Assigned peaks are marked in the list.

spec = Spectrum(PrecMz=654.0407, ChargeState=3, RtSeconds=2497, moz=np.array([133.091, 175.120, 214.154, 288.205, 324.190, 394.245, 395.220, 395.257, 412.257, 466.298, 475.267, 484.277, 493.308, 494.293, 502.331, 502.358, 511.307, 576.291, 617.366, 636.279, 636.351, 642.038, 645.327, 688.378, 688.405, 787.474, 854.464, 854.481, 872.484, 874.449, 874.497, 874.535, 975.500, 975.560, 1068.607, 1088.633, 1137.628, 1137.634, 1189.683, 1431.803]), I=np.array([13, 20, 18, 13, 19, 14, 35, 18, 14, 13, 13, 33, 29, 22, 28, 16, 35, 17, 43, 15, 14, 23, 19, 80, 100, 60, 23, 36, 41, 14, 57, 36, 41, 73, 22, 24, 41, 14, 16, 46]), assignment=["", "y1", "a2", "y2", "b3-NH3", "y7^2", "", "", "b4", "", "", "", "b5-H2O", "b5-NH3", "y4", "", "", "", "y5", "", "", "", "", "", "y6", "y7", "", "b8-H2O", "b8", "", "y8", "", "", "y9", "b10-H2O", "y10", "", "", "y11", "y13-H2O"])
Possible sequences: {"QIVAVPYTLTSVADTLLR": "99%"}
Chemical formula: C89H150N22O27 | Theoretical neutral mass: 1959.1041 Da | Precursor mass error: -1.9 ppm | Intensity explained: 58% | Backbone bonds with an ion: 11 of 17 | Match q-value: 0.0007 | Observed mass: 1959.100 Da | Order taken from the database: Q1-A4, V5-Y7, T15-L16

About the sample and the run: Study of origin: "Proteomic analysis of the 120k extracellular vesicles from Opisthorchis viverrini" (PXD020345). Organism: Opisthorchis viverrini. Sample details: material: 120k extracellular vesicles from adult worm excretory/secretory products; medium: RPMI 1640 with 1% glucose; extract: intravesicular cargo proteins (sonication release); fraction: gel slice 2. Protease: trypsin. Instrument of acquisition: TripleTOF 6600.